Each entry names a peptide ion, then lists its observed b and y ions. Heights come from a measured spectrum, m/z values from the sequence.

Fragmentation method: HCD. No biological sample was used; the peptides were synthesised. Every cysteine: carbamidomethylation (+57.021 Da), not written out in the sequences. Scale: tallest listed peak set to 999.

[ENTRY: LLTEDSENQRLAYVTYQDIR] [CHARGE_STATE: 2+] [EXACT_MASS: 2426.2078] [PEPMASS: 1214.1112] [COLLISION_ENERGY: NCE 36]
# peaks
175.12 (int. 272) y1
227.18 (int. 29) b2
288.20 (int. 999) y2
328.22 (int. 19) b3
403.23 (int. 23) y3
694.35 (int. 20) y5
795.40 (int. 37) y6
820.43 (int. 100) y13(2+)
894.47 (int. 57) y7
928.47 (int. 344) y15(2+)
985.98 (int. 22) y16(2+)
1057.53 (int. 79) y8
1128.57 (int. 115) y9
1241.65 (int. 109) y10
$$$$

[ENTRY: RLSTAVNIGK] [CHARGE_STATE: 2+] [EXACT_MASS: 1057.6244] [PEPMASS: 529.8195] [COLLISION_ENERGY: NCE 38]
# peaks
147.11 (int. 229) y1
204.13 (int. 692) y2
265.16 (int. 11) b5(2+)
270.19 (int. 12) b2
314.69 (int. 24) b6(2+)
317.22 (int. 158) y3
357.22 (int. 14) b3
371.71 (int. 14) b7(2+)
428.26 (int. 9) b8(2+)
431.26 (int. 57) y4
456.77 (int. 4) b9(2+)
458.27 (int. 65) b4
529.31 (int. 588) b5
628.38 (int. 512) b6
702.41 (int. 4) y7
742.42 (int. 999) b7
789.45 (int. 8) y8
855.50 (int. 70) b8
902.53 (int. 5) y9
912.53 (int. 96) b9
$$$$

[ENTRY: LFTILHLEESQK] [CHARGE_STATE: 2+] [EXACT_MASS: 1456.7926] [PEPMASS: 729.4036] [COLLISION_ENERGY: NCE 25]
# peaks
147.11 (int. 137) y1
261.16 (int. 279) b2
275.17 (int. 50) y2
362.20 (int. 585) y3
362.21 (int. 585) b3
435.72 (int. 58) y7(2+)
475.29 (int. 226) b4
491.25 (int. 157) y4
492.26 (int. 100) y8(2+)
548.80 (int. 158) y9(2+)
548.81 (int. 158) b9(2+)
588.38 (int. 113) b5
592.32 (int. 18) b10(2+)
599.33 (int. 884) y10(2+)
620.29 (int. 223) y5
656.35 (int. 13) b11(2+)
672.86 (int. 313) y11(2+)
725.43 (int. 199) b6
733.37 (int. 399) y6
838.52 (int. 138) b7
870.43 (int. 999) y7
967.56 (int. 130) b8
983.52 (int. 613) y8
1096.60 (int. 354) y9
1096.60 (int. 354) b9
1183.64 (int. 54) b10
1197.65 (int. 331) y10
1311.69 (int. 83) b11
1344.72 (int. 22) y11
$$$$

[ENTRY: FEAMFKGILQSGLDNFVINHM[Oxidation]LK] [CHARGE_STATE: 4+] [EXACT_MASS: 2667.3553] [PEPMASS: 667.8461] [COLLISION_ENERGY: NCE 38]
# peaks
147.11 (int. 159) y1
260.20 (int. 78) y2
277.12 (int. 999) b2
329.67 (int. 49) y5(2+)
348.16 (int. 358) b3
386.21 (int. 88) y6(2+)
407.23 (int. 208) y3
435.75 (int. 110) y7(2+)
509.28 (int. 41) y8(2+)
544.29 (int. 283) y4
566.30 (int. 54) y9(2+)
623.82 (int. 57) y10(2+)
658.33 (int. 344) y5
752.38 (int. 65) y13(2+)
754.36 (int. 42) b6
771.42 (int. 547) y6
811.38 (int. 128) b7
870.49 (int. 311) y7
924.46 (int. 140) b8
1017.55 (int. 101) y8
1165.61 (int. 49) b10
1246.62 (int. 70) y10
$$$$

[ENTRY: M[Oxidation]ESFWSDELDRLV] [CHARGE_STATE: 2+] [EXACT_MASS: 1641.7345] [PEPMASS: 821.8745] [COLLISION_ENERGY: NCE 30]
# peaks
277.09 (int. 675) b2
364.12 (int. 320) b3
387.27 (int. 179) y3
502.30 (int. 122) y4
511.19 (int. 70) b4
566.79 (int. 25) y9(2+)
615.38 (int. 126) y5
697.27 (int. 64) b5
706.79 (int. 45) b11(2+)
744.43 (int. 179) y6
859.45 (int. 281) y7
946.48 (int. 999) y8
1132.56 (int. 683) y9
1279.63 (int. 327) y10
1366.66 (int. 324) y11
1495.71 (int. 47) y12
$$$$

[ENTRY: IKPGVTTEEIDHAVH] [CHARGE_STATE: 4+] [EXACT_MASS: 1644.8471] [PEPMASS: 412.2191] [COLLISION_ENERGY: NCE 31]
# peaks
156.08 (int. 999) y1
232.12 (int. 91) y4(2+)
242.19 (int. 44) b2
255.15 (int. 95) y2
289.64 (int. 65) y5(2+)
298.69 (int. 17) b6(2+)
326.18 (int. 107) y3
346.18 (int. 93) y6(2+)
350.83 (int. 11) y9(3+)
384.52 (int. 7) y10(3+)
410.70 (int. 82) y7(2+)
463.24 (int. 156) y4
468.90 (int. 61) y13(3+)
475.22 (int. 128) y8(2+)
495.33 (int. 14) b5
511.59 (int. 57) y14(3+)
525.75 (int. 157) y9(2+)
576.27 (int. 55) y10(2+)
578.27 (int. 185) y5
625.80 (int. 11) y11(2+)
654.31 (int. 14) y12(2+)
691.35 (int. 94) y6
702.84 (int. 24) y13(2+)
820.39 (int. 93) y7
949.44 (int. 36) y8
1050.49 (int. 13) y9
1151.53 (int. 7) y10
$$$$

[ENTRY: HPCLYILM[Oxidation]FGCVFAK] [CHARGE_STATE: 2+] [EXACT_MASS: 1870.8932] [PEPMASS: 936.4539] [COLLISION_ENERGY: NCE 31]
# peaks
147.11 (int. 277) y1
218.15 (int. 297) y2
235.12 (int. 999) b2
365.22 (int. 392) y3
395.15 (int. 52) b3
464.29 (int. 162) y4
522.75 (int. 48) b8(2+)
624.32 (int. 69) y5
624.80 (int. 63) b10(2+)
681.34 (int. 70) y6
784.38 (int. 185) b6
828.41 (int. 175) y7
867.92 (int. 180) y14(2+)
897.47 (int. 90) b7
975.44 (int. 88) y8
1044.50 (int. 149) b8
1088.53 (int. 219) y9
1201.61 (int. 157) y10
1364.67 (int. 68) y11
1477.76 (int. 77) y12
$$$$

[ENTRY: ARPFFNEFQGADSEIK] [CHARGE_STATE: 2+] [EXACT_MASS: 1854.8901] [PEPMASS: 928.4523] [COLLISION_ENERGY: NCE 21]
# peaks
147.11 (int. 203) y1
228.15 (int. 276) b2
260.20 (int. 666) y2
476.27 (int. 999) y4
719.36 (int. 144) y7
798.86 (int. 311) b14(2+)
855.40 (int. 370) b15(2+)
862.42 (int. 256) b7
994.48 (int. 275) y9
1009.49 (int. 123) b8
1137.55 (int. 216) b9
1194.57 (int. 146) b10
1265.61 (int. 153) b11
1380.63 (int. 516) b12
1596.71 (int. 505) b14
1628.76 (int. 244) y14
1709.79 (int. 222) b15
$$$$

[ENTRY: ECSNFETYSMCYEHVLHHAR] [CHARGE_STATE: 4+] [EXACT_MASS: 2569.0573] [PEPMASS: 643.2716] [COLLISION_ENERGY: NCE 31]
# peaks
175.12 (int. 317) y1
246.16 (int. 70) y2
290.08 (int. 62) b2
383.21 (int. 247) y3
435.25 (int. 126) y7(2+)
441.21 (int. 36) y10(3+)
491.16 (int. 57) b4
520.27 (int. 286) y4
581.30 (int. 203) y9(2+)
633.36 (int. 323) y5
638.22 (int. 153) b5
661.31 (int. 548) y10(2+)
726.83 (int. 430) y11(2+)
732.43 (int. 142) y6
770.35 (int. 999) y12(2+)
851.88 (int. 421) y13(2+)
869.49 (int. 167) y7
998.53 (int. 114) y8
$$$$